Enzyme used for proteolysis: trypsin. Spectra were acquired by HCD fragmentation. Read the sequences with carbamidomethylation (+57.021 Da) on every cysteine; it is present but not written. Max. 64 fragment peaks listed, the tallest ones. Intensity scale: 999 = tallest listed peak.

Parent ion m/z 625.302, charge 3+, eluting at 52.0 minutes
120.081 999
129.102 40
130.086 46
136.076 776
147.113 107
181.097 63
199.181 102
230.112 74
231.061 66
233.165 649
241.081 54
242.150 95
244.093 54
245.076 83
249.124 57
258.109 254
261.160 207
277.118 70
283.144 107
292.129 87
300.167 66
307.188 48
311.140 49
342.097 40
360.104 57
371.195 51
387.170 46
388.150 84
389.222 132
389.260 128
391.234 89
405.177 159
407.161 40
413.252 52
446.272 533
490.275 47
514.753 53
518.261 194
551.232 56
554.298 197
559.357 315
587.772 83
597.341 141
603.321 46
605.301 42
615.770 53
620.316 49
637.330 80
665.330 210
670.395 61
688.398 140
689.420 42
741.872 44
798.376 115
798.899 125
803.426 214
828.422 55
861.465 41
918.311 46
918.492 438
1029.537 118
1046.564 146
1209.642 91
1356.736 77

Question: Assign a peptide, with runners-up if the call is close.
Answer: FLQEFYQDDELGK(gg)K 0.99

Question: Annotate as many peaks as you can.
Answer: 120.081 [immonium F]; 136.076 [immonium Y]; 233.165 [a_2]; 446.272 [y_3]; 559.357 [y_4]; 258.109 [int(QE)]; 803.426 [y_6]; 665.330 [b_5]; 261.160 [b_2]; 518.261 [b_4]; 405.177 [int(QEF)]; 688.398 [y_5]; 389.222 [b_3]; 798.376 [y_12-H2O^2]; 283.144 [int(FY-CO)]; 147.113 [y_1]; 242.150 [int(LQ)]; 292.129 [int(YQ)]; 245.076 [int(DE)]; 637.330 [a_5]; 230.112 [int(QE-CO)]; 277.118 [int(EF)]; 231.061 [int(DD)]; 300.167 [int(GK(gg))]; 360.104 [int(DDE)]; 249.124 [int(EF-CO)]; 244.093 [int(QD)]; 514.753 [y_8-H2O^2]; 413.252 [int(LGK(gg))]; 371.195 [int(LQE)]; 311.140 [int(FY)]; 130.086 [y_1-NH3]; 387.170 [int(QEF-H2O)]; 342.097 [int(DDE-H2O)]; 129.102 [y_1-H2O]; 407.161 [int(YQD)]

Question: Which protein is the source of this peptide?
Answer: DNA replication licensing factor MCM7 (MCM7, P33993), residues 16 to 29.

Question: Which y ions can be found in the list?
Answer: y1, y3, y4, y5 and y6.

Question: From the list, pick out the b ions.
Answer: b2, b3, b4 and b5.